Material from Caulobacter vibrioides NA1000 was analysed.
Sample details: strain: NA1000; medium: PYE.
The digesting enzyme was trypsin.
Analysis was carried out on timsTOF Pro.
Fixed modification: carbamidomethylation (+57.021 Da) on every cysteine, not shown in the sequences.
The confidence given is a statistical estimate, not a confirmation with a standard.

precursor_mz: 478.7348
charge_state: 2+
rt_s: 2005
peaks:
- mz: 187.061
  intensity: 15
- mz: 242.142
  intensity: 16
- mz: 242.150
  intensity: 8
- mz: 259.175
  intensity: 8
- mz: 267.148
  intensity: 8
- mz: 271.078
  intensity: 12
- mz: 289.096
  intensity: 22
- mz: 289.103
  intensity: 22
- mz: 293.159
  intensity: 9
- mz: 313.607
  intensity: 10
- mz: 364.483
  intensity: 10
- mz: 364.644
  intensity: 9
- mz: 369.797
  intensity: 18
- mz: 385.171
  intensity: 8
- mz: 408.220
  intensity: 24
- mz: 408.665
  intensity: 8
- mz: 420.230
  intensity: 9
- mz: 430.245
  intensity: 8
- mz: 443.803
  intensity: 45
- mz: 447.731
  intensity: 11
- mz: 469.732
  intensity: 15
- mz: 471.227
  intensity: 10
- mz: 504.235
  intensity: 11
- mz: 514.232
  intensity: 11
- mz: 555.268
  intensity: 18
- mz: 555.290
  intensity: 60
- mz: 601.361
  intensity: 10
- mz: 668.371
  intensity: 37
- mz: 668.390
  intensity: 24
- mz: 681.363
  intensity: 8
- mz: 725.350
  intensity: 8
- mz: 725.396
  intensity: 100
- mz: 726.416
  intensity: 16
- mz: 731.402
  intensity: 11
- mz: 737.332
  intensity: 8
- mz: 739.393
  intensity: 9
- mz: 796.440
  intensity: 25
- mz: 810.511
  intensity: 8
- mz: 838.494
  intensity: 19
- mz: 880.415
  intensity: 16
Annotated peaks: 242.15 AGL internal | 289.10 b3 | 408.22 y3 | 469.73 prec-H2O++ | 555.29 y4 | 668.37 y5 | 725.40 y6 | 796.44 y7
Peptide candidates:
- CAGLFFNK, near certain, 99%
Modified residues: only the fixed ones
Calculated monoisotopic mass: 955.4586 Da
Intensity explained: 41%
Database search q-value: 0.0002
Protein match: Polysaccharide autokinase-related protein hfsB (hfsB, A0A0H3CAV0)
Protein positions: 212-219
Precursor neutral mass: 955.455 Da
Residues the ladder does not order: F6-K8